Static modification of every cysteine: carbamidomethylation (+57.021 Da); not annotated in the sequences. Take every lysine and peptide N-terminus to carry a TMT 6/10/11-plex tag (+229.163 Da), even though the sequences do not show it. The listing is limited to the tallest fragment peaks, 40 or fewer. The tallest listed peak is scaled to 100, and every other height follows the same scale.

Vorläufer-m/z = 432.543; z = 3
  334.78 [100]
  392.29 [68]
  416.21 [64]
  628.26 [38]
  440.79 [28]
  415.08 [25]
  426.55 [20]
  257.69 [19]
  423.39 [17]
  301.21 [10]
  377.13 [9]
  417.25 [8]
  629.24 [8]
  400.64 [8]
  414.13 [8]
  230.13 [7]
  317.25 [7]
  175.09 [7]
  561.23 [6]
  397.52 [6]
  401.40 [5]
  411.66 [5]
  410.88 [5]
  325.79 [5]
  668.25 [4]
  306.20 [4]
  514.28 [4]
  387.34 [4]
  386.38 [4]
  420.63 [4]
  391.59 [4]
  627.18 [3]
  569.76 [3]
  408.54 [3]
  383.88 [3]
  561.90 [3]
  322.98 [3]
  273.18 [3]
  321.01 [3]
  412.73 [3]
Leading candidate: ADPDGPHSDR
Match confidence: almost certain
Molecular formula: C50[13C]4H83N16[15N]O20
Calculated mass: 1294.6105 Da
Intensity explained: 74%
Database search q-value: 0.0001
Observed mass: 1294.607 Da
Residues the ladder does not order: S8-D9
Fragment matches:
175.09: y1
377.13: y3
514.28: y4
257.69: y4(2+)
306.20: y5(2+)
668.25: y6
334.78: y6(2+)
392.29: y7(2+)
440.79: y8(2+)
301.21: b1
416.21: b2
628.26: b4
561.23: b9(2+)
426.55: prec-H2O(3+)
417.25: b2 iso1
629.24: b4 iso1

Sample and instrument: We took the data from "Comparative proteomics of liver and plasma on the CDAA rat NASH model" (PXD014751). The sample derives from Rattus norvegicus. Recorded for this sample: strain: Han Wistar (RjHan:WI); time: 12 weeks on diet; diet: CDAA and CSAA animals mixed in one TMT plex. Digestion protease: trypsin. Mass spectrometer: Orbitrap Fusion Lumos. Fragmentation method: CID. Fragment m/z values are accurate only to about 0.5.